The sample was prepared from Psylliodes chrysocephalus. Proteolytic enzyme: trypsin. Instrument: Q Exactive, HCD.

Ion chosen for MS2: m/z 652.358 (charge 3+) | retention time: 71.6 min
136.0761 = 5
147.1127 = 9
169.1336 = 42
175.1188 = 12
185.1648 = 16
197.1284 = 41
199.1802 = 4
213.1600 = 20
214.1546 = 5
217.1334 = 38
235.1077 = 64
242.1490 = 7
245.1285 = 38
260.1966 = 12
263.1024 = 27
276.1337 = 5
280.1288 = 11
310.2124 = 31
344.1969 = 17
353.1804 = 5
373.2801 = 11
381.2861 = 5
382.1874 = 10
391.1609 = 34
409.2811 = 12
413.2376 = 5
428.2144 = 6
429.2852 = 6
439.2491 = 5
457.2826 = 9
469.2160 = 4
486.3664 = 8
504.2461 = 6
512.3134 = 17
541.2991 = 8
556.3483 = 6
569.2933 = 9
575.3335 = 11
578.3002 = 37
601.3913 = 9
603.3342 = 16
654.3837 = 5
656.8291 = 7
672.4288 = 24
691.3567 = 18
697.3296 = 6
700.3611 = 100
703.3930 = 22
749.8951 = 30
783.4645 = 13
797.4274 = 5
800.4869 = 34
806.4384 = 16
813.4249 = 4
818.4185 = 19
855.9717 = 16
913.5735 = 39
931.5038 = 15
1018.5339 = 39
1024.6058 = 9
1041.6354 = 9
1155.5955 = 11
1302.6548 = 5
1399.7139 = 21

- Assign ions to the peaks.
  175.1188 y1 +R; 575.3335 y5; 703.3930 y6 +Q; 818.4185 y7 +D; 931.5038 y8 +L; 1018.5339 y9 +S; 1155.5955 y10 +H; 578.3002 y10++; 1302.6548 y11 +F; 1399.7139 y12 +P; 700.3611 y12++; 749.8951 y13++ +V; 806.4384 y14++ +L; 855.9717 y15++ +V; 603.3342 y16+++ +P; 245.1285 b2 +FP; 344.1969 b3 +V; 457.2826 b4 +L; 556.3483 b5 +V; 569.2933 y10-H2O++; 691.3567 y12-H2O++; 797.4274 y14-H2O++; 217.1334 a2; 429.2852 a4; 169.1336 int(PV-CO); 185.1648 int(VL-CO); 197.1284 int(PV); 213.1600 int(VL); 310.2124 int(PVL); 382.1874 int(PFH); 409.2811 int(PVLV); 469.2160 int(PFHS); 697.3296 int(PFHSLD)

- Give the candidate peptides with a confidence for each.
  FPVLVPFHSLDQGMLVR 99%
Looks chimeric with: DFQLQADIILK, 2+, precursor 652.37. Ions: 147.1127 y1; 260.1966 y2; 263.1024 b2; 373.2801 y3; 391.1609 b3; 486.3664 y4; 504.2461 b4; 601.3913 y5; 672.4288 y6; 800.4869 y7; 913.5735 y8; 1041.6354 y9